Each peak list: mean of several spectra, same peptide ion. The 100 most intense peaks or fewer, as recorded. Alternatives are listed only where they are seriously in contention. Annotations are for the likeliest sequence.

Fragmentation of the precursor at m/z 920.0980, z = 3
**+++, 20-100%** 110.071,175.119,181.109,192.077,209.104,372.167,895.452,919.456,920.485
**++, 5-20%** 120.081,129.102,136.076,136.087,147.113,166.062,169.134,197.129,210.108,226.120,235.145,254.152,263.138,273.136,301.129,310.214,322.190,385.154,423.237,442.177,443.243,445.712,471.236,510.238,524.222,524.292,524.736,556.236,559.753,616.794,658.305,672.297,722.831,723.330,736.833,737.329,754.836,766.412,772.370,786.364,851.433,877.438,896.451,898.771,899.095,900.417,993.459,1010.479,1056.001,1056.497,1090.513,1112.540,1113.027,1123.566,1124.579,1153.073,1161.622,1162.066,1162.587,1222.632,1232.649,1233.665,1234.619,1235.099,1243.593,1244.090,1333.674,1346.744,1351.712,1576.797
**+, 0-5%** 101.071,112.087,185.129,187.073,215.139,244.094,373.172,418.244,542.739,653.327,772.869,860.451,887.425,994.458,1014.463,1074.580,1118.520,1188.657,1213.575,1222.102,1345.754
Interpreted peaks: 175.119 is y1, 322.190 is y2, 423.237 is y3, 653.327 is y5, 766.412 is y6, 895.452 is y7, 1010.479 is y8, 1123.566 is y9, 1222.632 is y10, 1576.797 is y13, 1014.463 is y17^2, 209.104 is b2, 372.167 is b3, 471.236 is b4, 556.236 is b9^2, 877.438 is y7-H2O, 993.459 is y8-NH3, 1333.674 is y11-H2O, 1118.520 is b10-CH4SO, 181.109 is a2, 443.243 is a4, 898.771 is parent-CH4SO^3, 226.120 is int PQ, 235.145 is int YV-CO, 263.138 is int YV, 273.136 is int HY-CO, 301.129 is int HY, 101.071 is imm(Q), 110.071 is imm(H), 112.087 is imm(R-NH3), 120.081 is imm(F), 136.076 is imm(Y), 210.108 is b2 M+1, 373.172 is b3 M+1, 896.451 is y7 M+1, 899.095 is parent-CH4SO^3 M+1, 994.458 is y8-NH3 M+1, 1124.579 is y9 M+1
Proposed peptide: AHYVLM(ox)NVEAPQEVIDELETTFR, carrying a potassium ion in place of a proton (+37.956 Da) at an undetermined site (confidence 0.99)
Source protein: Small ribosomal subunit protein bS6 (rpsF, P02358)
Protein positions: 57-79
Organism: Escherichia coli

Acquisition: The origin of the sample is Escherichia coli. Tandem mass spectra were obtained by HCD.